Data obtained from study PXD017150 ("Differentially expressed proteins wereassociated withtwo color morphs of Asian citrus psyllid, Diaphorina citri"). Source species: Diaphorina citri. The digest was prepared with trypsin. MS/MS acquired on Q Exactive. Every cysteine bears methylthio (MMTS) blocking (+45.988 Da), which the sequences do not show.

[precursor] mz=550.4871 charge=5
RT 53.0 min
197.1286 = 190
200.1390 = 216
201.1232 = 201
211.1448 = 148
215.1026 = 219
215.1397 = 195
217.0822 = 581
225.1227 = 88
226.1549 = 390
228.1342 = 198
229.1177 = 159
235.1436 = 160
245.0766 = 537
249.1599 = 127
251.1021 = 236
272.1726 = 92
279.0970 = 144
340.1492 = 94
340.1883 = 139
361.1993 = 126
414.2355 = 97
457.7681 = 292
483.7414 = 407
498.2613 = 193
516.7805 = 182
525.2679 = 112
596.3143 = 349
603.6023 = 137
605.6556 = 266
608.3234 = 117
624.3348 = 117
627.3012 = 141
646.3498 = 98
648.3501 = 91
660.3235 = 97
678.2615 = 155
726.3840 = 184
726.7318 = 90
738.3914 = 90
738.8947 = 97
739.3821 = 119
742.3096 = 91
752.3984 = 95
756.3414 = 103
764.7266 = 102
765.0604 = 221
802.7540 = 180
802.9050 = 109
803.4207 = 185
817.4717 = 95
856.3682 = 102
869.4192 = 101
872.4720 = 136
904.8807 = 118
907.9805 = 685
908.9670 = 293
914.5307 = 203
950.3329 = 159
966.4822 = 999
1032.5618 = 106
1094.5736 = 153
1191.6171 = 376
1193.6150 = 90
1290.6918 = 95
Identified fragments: [(215.1026, "b2"), (340.1883, "PLE internal"), (361.1993, "y2"), (483.7414, "y7++"), (498.2613, "y3"), (525.2679, "PLEGQ internal"), (596.3143, "y9++"), (605.6556, "y15+++"), (624.3348, "PLEGQV internal"), (627.3012, "y4"), (648.3501, "y16+++"), (726.3840, "y18+++"), (738.3914, "y12++"), (738.8947, "y12++ isotope"), (756.3414, "y5"), (764.7266, "y19+++"), (765.0604, "y19+++ isotope"), (802.9050, "y13++"), (869.4192, "y6"), (907.9805, "y15++"), (966.4822, "y7"), (1094.5736, "y8"), (1191.6171, "y9"), (1290.6918, "y10")]
Match: VDELDYAKPLEGQVPKPIEEHWR
Chance of being right: 0.99
Modifications: none | Precursor mass error: +2.6 ppm | Intensity explained: 44% | Bonds covered: 16 of 22 | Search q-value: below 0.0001 | From protein: Succinate dehydrogenase [ubiquinone] flavoprotein subunit, mitochondrial (LOC103524445, A0A3Q0IHL7) | Organism: Diaphorina citri | Residues whose order the peaks leave open: V1-D2, E3-L4, Y6-A7, P9-L10, G12-Q13, W22-R23